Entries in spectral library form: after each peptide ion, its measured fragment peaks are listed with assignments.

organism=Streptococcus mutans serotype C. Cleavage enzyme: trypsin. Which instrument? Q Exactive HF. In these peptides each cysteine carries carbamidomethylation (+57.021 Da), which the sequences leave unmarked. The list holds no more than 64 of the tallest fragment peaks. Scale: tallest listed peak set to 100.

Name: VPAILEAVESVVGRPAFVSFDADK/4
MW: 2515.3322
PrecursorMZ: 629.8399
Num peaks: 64
175.119 6
181.061 13
197.128 6 b2
199.071 18
207.112 13
243.134 7 internal-LE
262.139 38 y2
268.164 19 b3
282.180 32 internal-PAI
298.139 7 y5++
313.198 15 internal-VGR
333.176 46 y3
350.135 12 internal-SFD
353.254 7 a4
381.250 17 b4
395.264 20 internal-PAIL
413.239 6 internal-LEAV
427.255 5 internal-AILE
448.203 20 y4
494.333 13 b5
524.307 30 internal-PAILE
552.311 28
553.322 7
560.217 8
581.320 6
595.351 44
623.379 34 b6
624.374 6
648.281 6
655.328 49 y12++
666.419 12 a7
667.328 28
682.303 45 y6
694.286 6
694.412 100 b7
699.423 7
704.863 93 y13++
754.393 20 y14++
777.344 6
780.433 23
781.385 7
788.907 6 y15-H2O++
793.481 33 b8
795.344 14
797.916 39 y15++
814.456 7
851.465 22
853.427 8 y16-H2O++
862.435 27 y16++
863.421 6
922.517 12 b9
977.474 16
980.502 18
981.492 6
991.542 19 b10-H2O
992.531 7
1076.554 27
1096.511 24
1148.600 6
1163.553 7
1262.629 28
1391.675 6
1392.691 6
1448.685 14
ID confidence: 99%

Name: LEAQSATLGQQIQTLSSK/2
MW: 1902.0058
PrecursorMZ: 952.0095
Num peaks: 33
200.104 9 internal-AQ
200.138 30
215.139 11 a2
217.062 48
228.134 27
234.145 10 y2
243.132 56 b2
262.121 10
289.161 39
303.645 12
315.203 11
321.176 51 y3
368.198 13
404.185 16
476.211 17
535.306 15 y5
575.288 13
663.364 33 y6
776.448 14 y7
844.935 10
848.410 10
889.429 13
904.506 12 y8
1062.542 10
1089.589 100 y10
1090.578 17
1202.662 31 y11
1303.721 57 y12
1304.707 13
1328.678 99
1374.763 13 y13
1418.702 12
1461.780 29 y14
ID confidence: 99%

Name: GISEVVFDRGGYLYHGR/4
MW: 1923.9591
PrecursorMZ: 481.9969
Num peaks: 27
136.076 24 imm. Y
143.118 100 a2
147.112 4
154.049 8
171.076 7
171.113 9 b2
171.149 7
173.128 6 internal-IS-CO
175.119 16 y1
183.114 5 internal-IS-H2O
185.103 7 y3++
189.087 36 internal-SE-CO
201.124 16 internal-IS
217.080 57 internal-SE
217.120 10
232.141 14 y2
297.251 5
316.150 6 internal-SEV
369.199 16 y3
532.262 18 y4
539.781 24 y9++
597.791 5
670.826 49 y11++
720.361 64 y12++
769.899 40 y13++
817.370 5
922.443 9
ID confidence: 99%

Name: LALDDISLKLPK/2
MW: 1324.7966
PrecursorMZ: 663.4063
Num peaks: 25
101.071 11
120.081 10
129.102 100 y1-H2O
136.076 42
147.113 13 y1
157.133 94 a2
185.128 88 b2
187.144 10
198.755 11
201.124 12 internal-IS
226.156 15 y2-H2O
244.165 68 y2
344.145 20 internal-LDD
415.183 16 internal-ALDD
442.302 34 internal-ISLK
526.254 12
670.414 13
674.349 12
675.345 14
685.461 53 y6
785.435 40
898.521 19
913.572 17 y8
1028.593 58 y9
1141.651 21
ID confidence: 99%

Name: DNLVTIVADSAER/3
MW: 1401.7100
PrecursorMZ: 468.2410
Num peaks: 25
110.071 12
120.081 74
129.102 37
130.065 40
130.086 16
136.076 66
141.065 11
143.117 48 internal-VA-CO
159.091 13
171.113 12 internal-VA
175.118 49 y1
185.164 15
187.143 18
201.122 19 internal-VT
230.077 44 b2
232.140 16
282.738 11
284.196 18 internal-IVA
343.161 34 b3
462.230 63 y4
508.241 14
525.262 14 b5-H2O
577.258 61 y5
648.291 100 y6
747.353 15 y7
ID confidence: 90%

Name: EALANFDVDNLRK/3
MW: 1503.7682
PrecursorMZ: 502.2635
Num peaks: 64
120.081 80 imm. F
129.102 30 y1-H2O
130.086 10 y1-NH3
131.081 15
136.076 19
141.065 15
147.077 8
147.113 13 y1
155.081 39
157.133 31 internal-AL-CO
158.093 10 internal-AN-CO
159.076 7
169.061 14
173.092 37 a2
175.119 7
183.077 23 b2-H2O
185.129 23 internal-AL
186.087 51 internal-AN
187.107 13 internal-DV-CO
201.087 25 b2
215.103 7 internal-DV
216.553 13
217.097 15
229.118 7
234.123 44 internal-NF-CO
235.108 9 internal-FD-CO
245.092 7
251.103 8
262.119 20 internal-NF
263.101 18 internal-FD
268.164 19
288.134 10
296.160 39 b3-H2O
299.171 10 internal-LAN
303.212 10 y2
372.722 20 y6++
377.143 14 internal-NFD
402.246 9
416.300 8 y3
430.235 13 y7++
431.157 8
448.180 9 internal-ANFD
508.763 9
517.273 12
530.341 50 y4
552.280 14 y9-NH3++
560.792 26 y9++
566.278 7
587.797 11 y10-NH3++
596.310 30 y10++
616.340 9
627.359 11 y5-H2O
628.346 13 y5-NH3
645.367 81 y5
680.376 7
727.411 8 y6-NH3
731.364 15
744.435 75 y6
819.397 7
841.452 10 y7-H2O
842.438 12 y7-NH3
859.462 100 y7
1006.531 37 y8
1120.582 12 y9
ID confidence: 99%